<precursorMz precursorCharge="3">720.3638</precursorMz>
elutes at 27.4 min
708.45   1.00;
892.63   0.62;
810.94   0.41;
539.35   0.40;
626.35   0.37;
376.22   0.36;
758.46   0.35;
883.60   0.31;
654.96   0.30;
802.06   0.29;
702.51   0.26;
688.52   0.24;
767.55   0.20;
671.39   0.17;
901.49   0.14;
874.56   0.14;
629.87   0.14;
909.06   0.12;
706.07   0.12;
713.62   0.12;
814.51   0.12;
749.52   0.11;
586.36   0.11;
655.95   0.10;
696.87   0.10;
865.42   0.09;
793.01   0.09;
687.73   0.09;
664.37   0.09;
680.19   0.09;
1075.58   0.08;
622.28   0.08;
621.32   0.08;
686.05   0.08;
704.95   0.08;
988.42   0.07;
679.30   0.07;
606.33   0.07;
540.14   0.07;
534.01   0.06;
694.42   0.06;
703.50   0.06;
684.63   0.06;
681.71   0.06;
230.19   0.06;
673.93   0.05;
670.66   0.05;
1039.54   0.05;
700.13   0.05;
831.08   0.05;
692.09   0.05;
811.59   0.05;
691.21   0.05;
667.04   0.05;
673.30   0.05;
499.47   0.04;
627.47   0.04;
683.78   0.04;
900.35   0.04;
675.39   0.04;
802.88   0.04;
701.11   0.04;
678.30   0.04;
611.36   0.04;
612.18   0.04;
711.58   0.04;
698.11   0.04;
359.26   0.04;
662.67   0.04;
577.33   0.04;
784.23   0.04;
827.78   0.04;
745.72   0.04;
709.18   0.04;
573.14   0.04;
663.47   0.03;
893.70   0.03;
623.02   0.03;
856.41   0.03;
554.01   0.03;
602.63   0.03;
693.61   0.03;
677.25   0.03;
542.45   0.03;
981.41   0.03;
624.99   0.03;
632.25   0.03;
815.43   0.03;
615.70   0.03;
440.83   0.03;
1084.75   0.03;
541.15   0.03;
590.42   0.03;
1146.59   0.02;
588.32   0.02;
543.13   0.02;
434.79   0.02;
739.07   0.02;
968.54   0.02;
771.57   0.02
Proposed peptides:
1. RSPSAPAATSSASSSTSSYK[TMT6plex] 99%
Modifications: a TMT 6/10/11-plex tag on K20
Molecular formula: C86[13C]4H148N25[15N]O35
Calculated monoisotopic mass: 2158.0705 Da
Mass error: -0.4 ppm
Intensity explained: 45%
Cleavages seen: 8 of 19
Source protein: Leucine-rich repeat-containing protein 41 (LRRC41, Q15345)
Protein positions: 356-375
Species: Homo sapiens
Fragment matches: y1 +K[TMT6plex] (376.22) | y2 +Y (539.35) | y3 +S (626.35) | y5 +TS (814.51) | y6 +S (901.49) | y7 +S (988.42) | y8 +S (1075.58) | y9 +A (1146.59) | b13^2 (586.36) | b14^2 +S (629.87) | b15^2 +S (673.30) | b17^2 +TS (767.55) | b18^2 +S (810.94) | b19^2 +Y (892.63) | y1-NH3 (359.26) | y12-H2O^2 (702.51) | b15-H2O^2 (664.37) | b17-H2O^2 (758.46) | b18-H2O^2 (802.06) | b19-H2O^2 (883.60) | y3+i (627.47) | y5+i (815.43)

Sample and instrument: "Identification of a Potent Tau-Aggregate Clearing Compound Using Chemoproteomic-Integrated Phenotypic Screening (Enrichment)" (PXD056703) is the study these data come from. The biological material was derived from Homo sapiens. Conditions of this sample: strain: SH-SY5Y; material: cell lysate; extract: streptavidin enrichment of probe-labelled proteins. The proteins underwent trypsin digestion. Recorded with CID fragmentation (instrument: Orbitrap Fusion Lumos). Low-resolution MS/MS; allow 0.5 m/z on fragment masses.